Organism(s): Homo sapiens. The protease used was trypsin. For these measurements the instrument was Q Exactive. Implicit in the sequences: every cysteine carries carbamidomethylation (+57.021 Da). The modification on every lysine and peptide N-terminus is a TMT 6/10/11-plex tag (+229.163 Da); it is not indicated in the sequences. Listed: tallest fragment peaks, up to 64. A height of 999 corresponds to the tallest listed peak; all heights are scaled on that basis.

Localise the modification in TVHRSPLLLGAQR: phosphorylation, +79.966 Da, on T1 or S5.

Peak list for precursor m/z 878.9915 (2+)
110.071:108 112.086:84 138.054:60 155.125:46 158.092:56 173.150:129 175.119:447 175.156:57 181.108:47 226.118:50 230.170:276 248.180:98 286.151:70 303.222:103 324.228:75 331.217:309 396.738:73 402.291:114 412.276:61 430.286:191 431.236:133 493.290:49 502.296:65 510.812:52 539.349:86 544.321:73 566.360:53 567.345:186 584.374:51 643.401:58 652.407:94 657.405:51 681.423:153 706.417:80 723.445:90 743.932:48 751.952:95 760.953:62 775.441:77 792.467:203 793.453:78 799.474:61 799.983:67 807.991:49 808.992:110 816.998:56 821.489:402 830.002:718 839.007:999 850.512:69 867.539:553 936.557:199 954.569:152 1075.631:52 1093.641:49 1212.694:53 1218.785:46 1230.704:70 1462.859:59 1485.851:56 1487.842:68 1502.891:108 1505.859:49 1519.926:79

b1 at 331.217, b2 at 430.286 and b3 at 567.345 can be matched with the modification on S5, but not with it on T1. Site assignment: S5 (TVHRS[Phospho]PLLLGAQR).

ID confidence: 99%
Matched peaks:
830.002,p-98^2
867.539,y8
175.119,y1
331.217,b1
230.170,cleaved tag
792.467,b5-98
936.557,y9-98
430.286,b2
567.345,b3
431.236,y4
402.291,a2
110.071,immonium H
303.222,a1
723.445,b4
539.349,a3
112.086,immonium R-17
706.417,b4-17
324.228,PLL internal
544.321,y5
286.151,y2-17
850.512,y8-17
412.276,b2-18
643.401,b10-98^2
158.092,y1-17
657.405,y6